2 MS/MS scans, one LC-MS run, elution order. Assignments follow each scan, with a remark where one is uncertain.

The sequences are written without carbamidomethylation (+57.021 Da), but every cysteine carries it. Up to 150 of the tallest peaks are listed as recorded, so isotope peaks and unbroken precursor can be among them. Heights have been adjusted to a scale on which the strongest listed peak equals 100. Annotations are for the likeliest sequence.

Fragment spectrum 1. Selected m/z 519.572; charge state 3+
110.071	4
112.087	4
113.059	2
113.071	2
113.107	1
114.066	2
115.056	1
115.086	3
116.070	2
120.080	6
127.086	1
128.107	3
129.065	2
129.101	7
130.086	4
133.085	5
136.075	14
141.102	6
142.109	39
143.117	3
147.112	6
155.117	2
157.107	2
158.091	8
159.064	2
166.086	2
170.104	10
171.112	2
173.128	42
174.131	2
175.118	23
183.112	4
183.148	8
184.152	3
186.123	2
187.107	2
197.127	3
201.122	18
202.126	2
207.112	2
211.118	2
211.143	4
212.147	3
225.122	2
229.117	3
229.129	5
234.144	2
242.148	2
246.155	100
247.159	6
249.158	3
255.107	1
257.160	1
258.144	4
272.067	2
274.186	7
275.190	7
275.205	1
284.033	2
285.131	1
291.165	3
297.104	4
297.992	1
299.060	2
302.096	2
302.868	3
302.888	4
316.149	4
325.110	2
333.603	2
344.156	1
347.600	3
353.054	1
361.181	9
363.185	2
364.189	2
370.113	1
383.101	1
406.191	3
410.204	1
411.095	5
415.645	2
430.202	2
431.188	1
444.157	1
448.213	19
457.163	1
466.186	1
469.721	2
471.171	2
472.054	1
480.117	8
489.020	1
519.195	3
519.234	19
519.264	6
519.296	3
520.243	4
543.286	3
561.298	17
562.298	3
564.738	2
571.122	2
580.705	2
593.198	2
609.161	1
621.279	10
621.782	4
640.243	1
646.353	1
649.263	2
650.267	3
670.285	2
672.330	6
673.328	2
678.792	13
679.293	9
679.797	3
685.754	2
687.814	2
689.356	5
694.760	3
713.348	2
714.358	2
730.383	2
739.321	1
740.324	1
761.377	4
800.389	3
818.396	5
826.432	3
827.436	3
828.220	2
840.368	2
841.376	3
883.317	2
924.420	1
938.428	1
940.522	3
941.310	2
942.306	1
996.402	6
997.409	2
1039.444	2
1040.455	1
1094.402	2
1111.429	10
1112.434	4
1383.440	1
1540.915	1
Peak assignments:
- y1, 175.118
- y2, 246.155
- y3, 361.181
- y4, 448.213
- y5, 561.298
- y6, 689.356
- y9^2+, 564.738
- y10^2+, 621.279
- y11^2+, 678.792
- b2, 201.122
- b3, 316.149
- b8, 996.402
- y1-H2O, 157.107
- y1-NH3, 158.091
- y2-NH3, 229.129
- y3-NH3, 344.156
- y4-H2O, 430.202
- y4-NH3, 431.188
- y5-H2O, 543.286
- y6-NH3, 672.330
- y11-NH3^2+, 670.285
- b2-H2O, 183.112
- a2, 173.128
- int. LD, 229.117
- int. IQ, 242.148
- imm. R-NH3, 112.087
- a2 13C, 174.131
- b2 13C, 202.126
- y2 13C, 247.159
- y5 13C, 562.298
- y10^2+ 13C, 621.782
- y6-NH3 13C, 673.328
- y11^2+ 13C, 679.293
- y11^2+ 13C2, 679.797
- b8 13C, 997.409
Proposed sequence: SLDIQCEQLSDAR and a sodium ion in place of a proton (+21.982 Da), position not fixed by the fragments, 0.90

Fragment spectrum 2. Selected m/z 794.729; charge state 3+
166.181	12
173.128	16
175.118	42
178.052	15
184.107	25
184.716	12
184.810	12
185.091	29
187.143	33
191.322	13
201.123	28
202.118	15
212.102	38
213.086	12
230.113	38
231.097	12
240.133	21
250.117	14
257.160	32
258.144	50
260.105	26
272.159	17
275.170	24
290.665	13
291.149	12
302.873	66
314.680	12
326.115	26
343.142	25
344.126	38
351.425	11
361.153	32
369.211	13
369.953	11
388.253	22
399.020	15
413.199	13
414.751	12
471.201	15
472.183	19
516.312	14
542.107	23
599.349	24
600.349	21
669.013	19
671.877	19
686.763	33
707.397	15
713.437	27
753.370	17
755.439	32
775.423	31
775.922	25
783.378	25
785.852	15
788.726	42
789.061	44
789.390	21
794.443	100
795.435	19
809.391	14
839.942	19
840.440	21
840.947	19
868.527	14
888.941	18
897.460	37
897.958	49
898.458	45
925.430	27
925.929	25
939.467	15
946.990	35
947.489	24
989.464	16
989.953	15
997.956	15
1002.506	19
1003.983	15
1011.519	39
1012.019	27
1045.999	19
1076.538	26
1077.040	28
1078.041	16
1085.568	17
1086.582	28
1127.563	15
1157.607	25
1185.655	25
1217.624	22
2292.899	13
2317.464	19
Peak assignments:
- y2, 275.170
- y3, 388.253
- y4, 516.312
- y13^2+, 775.423
- y14^2+, 839.942
- y15^2+, 897.460
- y16^2+, 946.990
- y18^2+, 1076.538
- b2, 230.113
- b3, 361.153
- y2-H2O, 257.160
- y2-NH3, 258.144
- y15-NH3^2+, 888.941
- y17-NH3^2+, 1002.506
- b2-H2O, 212.102
- b2-NH3, 213.086
- b3-H2O, 343.142
- b3-NH3, 344.126
- b4-H2O, 471.201
- b4-NH3, 472.183
- a2, 202.118
- p-NH3^3+, 788.726
- y13^2+ 13C, 775.922
- p-NH3^3+ 13C, 789.061
- p-NH3^3+ 13C2, 789.390
- y14^2+ 13C, 840.440
- y14^2+ 13C2, 840.947
- y15^2+ 13C, 897.958
- y15^2+ 13C2, 898.458
- y16^2+ 13C, 947.489
- y18^2+ 13C, 1077.040
Proposed sequence: QTMQVDEHARPQTTLEQLQK picked at isotope +1, 0.60 / QTMQ(+0.98)VDEHARPQTTLEQLQK, 0.30

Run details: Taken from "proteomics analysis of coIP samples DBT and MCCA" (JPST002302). Sample: Mus musculus. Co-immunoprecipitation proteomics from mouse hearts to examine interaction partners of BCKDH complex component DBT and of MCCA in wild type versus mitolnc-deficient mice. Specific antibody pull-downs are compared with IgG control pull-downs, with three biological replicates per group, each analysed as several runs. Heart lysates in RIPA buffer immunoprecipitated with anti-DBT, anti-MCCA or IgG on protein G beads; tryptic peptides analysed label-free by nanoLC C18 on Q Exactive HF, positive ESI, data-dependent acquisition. Recorded for this sample: genotype: wild type; treatment: anti-DBT antibody pull-down. Proteolytic enzyme: trypsin. Ion dissociation was performed by HCD.